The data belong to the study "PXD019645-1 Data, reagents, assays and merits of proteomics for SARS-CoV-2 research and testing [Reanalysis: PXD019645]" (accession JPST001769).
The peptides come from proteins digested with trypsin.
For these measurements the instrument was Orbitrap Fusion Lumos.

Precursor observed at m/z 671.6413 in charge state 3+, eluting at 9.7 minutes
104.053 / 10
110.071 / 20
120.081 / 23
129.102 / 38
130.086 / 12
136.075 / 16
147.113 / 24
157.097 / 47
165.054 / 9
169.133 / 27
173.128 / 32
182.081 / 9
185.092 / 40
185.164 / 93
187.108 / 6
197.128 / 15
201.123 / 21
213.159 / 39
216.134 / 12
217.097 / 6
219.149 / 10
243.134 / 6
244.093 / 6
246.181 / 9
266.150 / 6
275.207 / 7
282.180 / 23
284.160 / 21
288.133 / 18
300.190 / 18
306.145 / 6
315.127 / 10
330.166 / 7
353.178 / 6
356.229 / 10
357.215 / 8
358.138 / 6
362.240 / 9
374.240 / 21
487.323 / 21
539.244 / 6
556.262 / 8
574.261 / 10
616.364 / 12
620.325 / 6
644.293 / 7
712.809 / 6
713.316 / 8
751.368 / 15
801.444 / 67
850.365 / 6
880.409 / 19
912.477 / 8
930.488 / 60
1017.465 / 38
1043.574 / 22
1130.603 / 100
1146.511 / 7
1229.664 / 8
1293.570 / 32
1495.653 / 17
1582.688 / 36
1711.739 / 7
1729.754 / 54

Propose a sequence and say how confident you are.
  SPVFSAMFEHEMEESKK (0.99)

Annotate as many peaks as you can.
104.053 [M immonium]; 110.071 [H immonium]; 120.081 [F immonium]; 129.102 [y1-H2O]; 130.086 [y1-NH3]; 147.113 [y1]; 157.097 [a2]; 185.092 [b2]; 266.150 [b3-H2O]; 275.207 [y2]; 284.160 [b3]; 288.133 [int(FSA-H2O)]; 306.145 [int(FSA)]; 362.240 [y3]; 620.325 [y5]; 712.809 [y11^2+]; 713.316 [y11^2+ 13C]; 751.368 [y6]; 880.409 [y7]; 1017.465 [y8]; 1146.511 [y9]; 1293.570 [y10]; 1495.653 [y12]; 1582.688 [y13]; 1711.739 [y14-H2O]; 1729.754 [y14]

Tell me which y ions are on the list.
y1, y2, y3, y5, y6, y7, y8, y9, y10, y11, y12, y13 and y14.

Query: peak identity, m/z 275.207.
The m/z 275.207 peak is y2, meaning the last 2 residues (KK), charge 1+.

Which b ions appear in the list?
b2 and b3.